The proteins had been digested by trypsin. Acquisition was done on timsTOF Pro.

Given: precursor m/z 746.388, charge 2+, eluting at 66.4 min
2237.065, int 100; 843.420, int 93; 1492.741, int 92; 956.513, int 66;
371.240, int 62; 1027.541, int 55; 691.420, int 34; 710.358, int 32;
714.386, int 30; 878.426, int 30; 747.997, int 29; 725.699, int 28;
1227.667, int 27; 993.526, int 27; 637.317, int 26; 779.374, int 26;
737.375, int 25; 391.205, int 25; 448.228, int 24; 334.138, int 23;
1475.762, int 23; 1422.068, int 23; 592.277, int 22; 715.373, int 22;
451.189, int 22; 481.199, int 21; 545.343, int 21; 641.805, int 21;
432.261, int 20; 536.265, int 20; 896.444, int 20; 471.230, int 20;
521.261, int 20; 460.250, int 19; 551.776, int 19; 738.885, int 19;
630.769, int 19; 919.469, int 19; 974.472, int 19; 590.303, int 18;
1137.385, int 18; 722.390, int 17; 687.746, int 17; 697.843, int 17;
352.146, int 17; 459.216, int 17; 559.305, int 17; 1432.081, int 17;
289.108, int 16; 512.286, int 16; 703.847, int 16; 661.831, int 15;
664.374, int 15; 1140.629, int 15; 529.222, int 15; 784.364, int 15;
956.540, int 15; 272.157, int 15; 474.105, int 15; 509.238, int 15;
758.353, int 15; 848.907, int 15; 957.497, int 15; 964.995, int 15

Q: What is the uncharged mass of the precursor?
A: It comes to 1490.761 Da, via (m/z − 1.00728) × 2.

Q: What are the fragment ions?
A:
| m/z | ion |
|---|---|
| 334.138 | b_3-H2O+ |
| 352.146 | b_3+ |
| 371.240 | y_3+ |
| 536.265 | b_5+ |
| 714.386 | y_6+ |
| 737.375 | prec-H2O++ |
| 843.420 | y_7+ |
| 956.513 | y_8+ |
| 1027.541 | y_9+ |
| 1140.629 | y_10+ |
| 1227.667 | y_11+ |

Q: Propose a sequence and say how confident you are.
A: TYSLAIEEDVPVR, almost certain, 99%